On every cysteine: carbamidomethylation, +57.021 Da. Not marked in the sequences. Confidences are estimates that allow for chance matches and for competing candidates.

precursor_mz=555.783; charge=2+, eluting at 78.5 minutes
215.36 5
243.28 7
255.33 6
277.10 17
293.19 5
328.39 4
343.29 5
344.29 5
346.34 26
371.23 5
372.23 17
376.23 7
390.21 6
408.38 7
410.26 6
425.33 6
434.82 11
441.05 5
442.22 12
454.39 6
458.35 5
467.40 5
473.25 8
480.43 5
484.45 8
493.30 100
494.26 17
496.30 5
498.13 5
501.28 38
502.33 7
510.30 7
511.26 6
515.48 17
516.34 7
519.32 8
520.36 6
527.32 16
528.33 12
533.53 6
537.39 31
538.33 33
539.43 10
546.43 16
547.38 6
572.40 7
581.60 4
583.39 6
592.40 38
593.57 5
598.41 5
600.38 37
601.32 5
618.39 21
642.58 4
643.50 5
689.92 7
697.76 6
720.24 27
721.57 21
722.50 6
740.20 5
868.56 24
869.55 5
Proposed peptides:
  ELFEVFNGR, very high
Monoisotopic mass: 1109.5506 Da | Intensity explained: 50% | Bond coverage: 5 of 8 | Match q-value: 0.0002 | Species: Myxococcus xanthus | Observed mass: 1109.551 Da
Fragment annotation:
493.30: y4
592.40: y5
501.28: b4-H2O
600.38: b5-H2O
346.34: y3
868.56: y7
721.57: y6
618.39: b5
494.26: y4+i
372.23: b3-H2O
434.82: y7²⁺
519.32: b4
502.33: b4-H2O+i
243.28: b2
722.50: y6+i
390.21: b3
869.55: y7+i
593.57: y5+i
601.32: b5-H2O+i

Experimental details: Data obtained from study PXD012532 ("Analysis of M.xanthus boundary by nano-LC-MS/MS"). The sample was obtained from Myxococcus xanthus DK 1622. Sample conditions: strain: DK1622; material: colony cells from interaction zone; medium: CTT agar (1.5%); pairing: wild type with wild type (non-boundary); genotype: wild type. Digested with trypsin. Peptides were fragmented with CID and the spectra were recorded on LTQ Orbitrap Velos. Low-resolution MS/MS; allow 0.5 m/z on fragment masses.